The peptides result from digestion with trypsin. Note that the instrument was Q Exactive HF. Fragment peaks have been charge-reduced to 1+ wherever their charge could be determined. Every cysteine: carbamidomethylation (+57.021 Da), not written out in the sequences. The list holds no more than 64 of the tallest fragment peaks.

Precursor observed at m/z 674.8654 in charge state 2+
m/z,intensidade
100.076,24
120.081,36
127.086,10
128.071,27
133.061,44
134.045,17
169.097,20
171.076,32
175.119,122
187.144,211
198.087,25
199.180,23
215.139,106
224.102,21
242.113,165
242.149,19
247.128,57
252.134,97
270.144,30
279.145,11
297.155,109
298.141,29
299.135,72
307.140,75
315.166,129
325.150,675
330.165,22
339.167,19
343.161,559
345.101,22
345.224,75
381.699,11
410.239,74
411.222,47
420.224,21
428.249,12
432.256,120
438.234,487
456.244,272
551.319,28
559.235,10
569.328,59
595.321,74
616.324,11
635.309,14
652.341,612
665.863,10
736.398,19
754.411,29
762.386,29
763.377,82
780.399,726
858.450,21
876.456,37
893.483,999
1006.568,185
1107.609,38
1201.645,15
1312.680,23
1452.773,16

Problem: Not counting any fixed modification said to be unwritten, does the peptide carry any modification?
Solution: Yes, namely formylation on the N-terminus.

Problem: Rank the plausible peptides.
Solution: (fo)-VNTLLQGYSGIR
How sure: probable

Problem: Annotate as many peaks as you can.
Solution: 100.076 is a_1+, 128.071 is b_1+, 175.119 is y_1+, 187.144 is internal TL-CO, 215.139 is internal TL, 224.102 is b_2-H2O+, 242.113 is b_2+, 242.149 is internal LQ, 315.166 is a_3+, 325.150 is b_3-H2O+, 343.161 is b_3+, 345.224 is y_3+, 381.699 is y_7-H2O++, 428.249 is a_4+, 432.256 is y_4+, 438.234 is b_4-H2O+, 456.244 is b_4+, 551.319 is b_5-H2O+, 569.328 is b_5+, 595.321 is y_5+, 635.309 is y_6-NH3+, 652.341 is y_6+, 665.863 is parent-H2O++, 736.398 is b_7-H2O+, 754.411 is b_7+, 762.386 is y_7-H2O+, 763.377 is y_7-NH3+, 780.399 is y_7+, 876.456 is y_8-NH3+, 893.483 is y_8+, 1006.568 is y_9+, 1107.609 is y_10+